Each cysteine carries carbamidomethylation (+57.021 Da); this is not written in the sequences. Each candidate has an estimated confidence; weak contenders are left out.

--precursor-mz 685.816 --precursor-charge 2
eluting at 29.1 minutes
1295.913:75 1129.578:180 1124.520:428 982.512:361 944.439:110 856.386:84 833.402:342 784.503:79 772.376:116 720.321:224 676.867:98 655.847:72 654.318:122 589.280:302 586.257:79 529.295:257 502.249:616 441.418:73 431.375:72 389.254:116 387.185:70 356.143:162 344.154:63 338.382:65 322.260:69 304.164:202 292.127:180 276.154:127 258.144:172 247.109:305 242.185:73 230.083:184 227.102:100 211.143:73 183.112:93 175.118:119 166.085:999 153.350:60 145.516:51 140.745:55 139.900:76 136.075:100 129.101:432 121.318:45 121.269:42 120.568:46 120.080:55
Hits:
- VM[Oxidation]YQLMSPEEK (99%)
Mods: oxidation on M2
Theoretical neutral mass: 1369.6258 Da
Share of listed intensity explained: 44%
Backbone bonds with an ion: 6 of 10
From protein: Cytochrome c, class I (Fjoh_2538, A5FGW1)
Protein's organism: Flavobacterium johnsoniae
Neutral mass: 1369.617 Da
Residues the ladder does not order: V1-M2, Y3-Q4, P8-E9, E10-K11
Annotation: 129.101 (y1-H2O), 136.075 (immonium Y), 183.112 (b2-CH4SO), 247.109 (b2), 258.144 (y2-H2O), 276.154 (y2), 356.143 (int. PEE), 387.185 (y3-H2O), 502.249 (y4), 589.280 (y5), 720.321 (y6), 833.402 (y7), 944.439 (y8-NH3), 1124.520 (y9)

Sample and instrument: The origin of the sample is Flavobacterium johnsoniae UW101. Conditions of this sample: strain: UW101; material: soluble fraction; extract: SDS-PAGE gel bands, trypsin digest. The peptides result from digestion with trypsin. The instrument in this experiment was Orbitrap Fusion Lumos.